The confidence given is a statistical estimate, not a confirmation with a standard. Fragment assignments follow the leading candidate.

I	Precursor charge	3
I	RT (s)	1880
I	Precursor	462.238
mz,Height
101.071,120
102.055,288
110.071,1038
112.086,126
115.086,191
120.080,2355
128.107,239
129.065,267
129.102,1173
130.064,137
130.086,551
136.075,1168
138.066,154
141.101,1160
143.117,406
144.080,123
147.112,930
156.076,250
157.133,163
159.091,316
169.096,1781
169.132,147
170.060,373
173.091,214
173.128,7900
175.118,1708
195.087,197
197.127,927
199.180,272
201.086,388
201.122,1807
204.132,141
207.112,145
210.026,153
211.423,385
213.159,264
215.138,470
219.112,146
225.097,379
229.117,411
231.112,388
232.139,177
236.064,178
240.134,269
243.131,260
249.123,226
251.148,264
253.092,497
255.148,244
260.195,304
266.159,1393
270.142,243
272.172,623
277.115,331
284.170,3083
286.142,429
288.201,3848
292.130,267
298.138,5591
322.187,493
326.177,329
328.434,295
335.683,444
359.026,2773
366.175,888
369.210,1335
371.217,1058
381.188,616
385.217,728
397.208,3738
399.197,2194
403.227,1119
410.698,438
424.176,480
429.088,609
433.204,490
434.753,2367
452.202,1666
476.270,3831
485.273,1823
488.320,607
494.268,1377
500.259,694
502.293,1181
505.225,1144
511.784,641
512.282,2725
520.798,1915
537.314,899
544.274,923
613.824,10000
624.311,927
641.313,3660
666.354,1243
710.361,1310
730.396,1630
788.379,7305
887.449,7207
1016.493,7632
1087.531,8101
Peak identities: immonium E 102.06, immonium H 110.07, immonium F 120.08, y1-H2O 129.10, y1-NH3 130.09, int PA-CO 141.10, y1 147.11, int PA 169.10, int AE-CO 173.09, a2 173.13, int AE 201.09, b2 201.12, int EL-CO 215.14, int DH-CO 225.10, int EV 229.12, int EL 243.13, int FE-CO 249.12, int DH 253.09, y2-H2O 266.16, int FE 277.12, y2 284.17, int PAE 298.14, int LDH 366.18, b4 369.21, y3-H2O 381.19, int PAEV 397.21, y3 399.20, y4-H2O 494.27, int EVFE 505.23, y4 512.28, y9++ 544.27, y5-NH3 624.31, y5 641.31, y6 788.38, y7 887.45, y8 1016.49, y9 1087.53
Possible sequences:
1. SLPAEVFELDHK	very strong
Chemical formula: C63H97N15O20; Calculated mass: 1383.7034 Da; Share of listed intensity explained: 60%; Backbone bonds with an ion: 10 of 11; From protein: Fatty acid desaturase domain-containing protein (PPAR00522_LOCUS2161, A0A7S0YAH9); Protein positions: 90-101; Residues the ladder does not order: S1-L2

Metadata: Organism of origin: Polytomella sp. SAG 198.80. The proteins underwent trypsin digestion. MS used: Q Exactive HF.